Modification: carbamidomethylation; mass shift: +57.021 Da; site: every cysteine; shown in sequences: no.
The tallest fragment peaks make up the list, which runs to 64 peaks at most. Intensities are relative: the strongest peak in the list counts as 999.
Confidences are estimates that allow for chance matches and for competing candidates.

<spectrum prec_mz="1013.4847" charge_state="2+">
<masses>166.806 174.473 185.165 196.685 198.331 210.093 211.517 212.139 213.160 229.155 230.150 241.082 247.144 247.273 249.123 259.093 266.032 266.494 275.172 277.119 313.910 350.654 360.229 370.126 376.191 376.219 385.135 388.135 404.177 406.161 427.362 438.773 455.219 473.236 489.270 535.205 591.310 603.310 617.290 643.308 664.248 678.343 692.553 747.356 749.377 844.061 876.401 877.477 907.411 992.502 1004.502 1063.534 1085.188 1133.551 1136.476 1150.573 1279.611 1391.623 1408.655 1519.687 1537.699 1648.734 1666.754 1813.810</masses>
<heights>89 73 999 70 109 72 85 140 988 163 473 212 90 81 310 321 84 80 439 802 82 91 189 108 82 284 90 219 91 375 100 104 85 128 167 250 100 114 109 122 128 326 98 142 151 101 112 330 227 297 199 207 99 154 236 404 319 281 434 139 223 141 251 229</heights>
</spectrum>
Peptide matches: {"IVFEEEESADKASSQTKQ": "secure"}
Formula: C85H136N22O35 | Theoretical neutral mass: 2024.9538 Da | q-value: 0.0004 | Peptide ends: one end was not made by the enzyme
Explained peaks: a2 (185.165); int(TK-H2O) (212.139); b2 (213.160); int(TK) (230.150); int(EE-H2O) (241.082); int(VF) (247.144); int(FE-CO) (249.123); int(EE) (259.093); y2 (275.172); int(FE) (277.119); b3 (360.229); int(EEE-H2O) (370.126); y3 (376.219); int(EEE) (388.135); int(SSQT) (404.177); int(FEE) (406.161); b4 (489.270); int(FEEE) (535.205); y5 (591.310); y6 (678.343); b6 (747.356); y7 (749.377); b7 (876.401); y8 (877.477); y16^2 (907.411); y9 (992.502); y10 (1063.534); y11-NH3 (1133.551); y11 (1150.573); y12 (1279.611); y13-NH3 (1391.623); y13 (1408.655); y14-H2O (1519.687); y14 (1537.699); y15-H2O (1648.734); y15 (1666.754); y16 (1813.810)

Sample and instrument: The sample under study is from Caenorhabditis elegans. Experimental condition: strain: syp-4::ha(ie29); gfp::cosa-1(meIs8); genotype: HA-tagged SYP-4, GFP-tagged COSA-1; material: meiotic nuclei from germline; time: young adult (48 hours after L1); medium: peptone-enriched nematode growth medium with E. coli OP50; treatment: bait: anti-HA antibody (SYP-4::HA); extract: anti-HA immunoprecipitation, in-gel digestion. enzyme=chymotrypsin.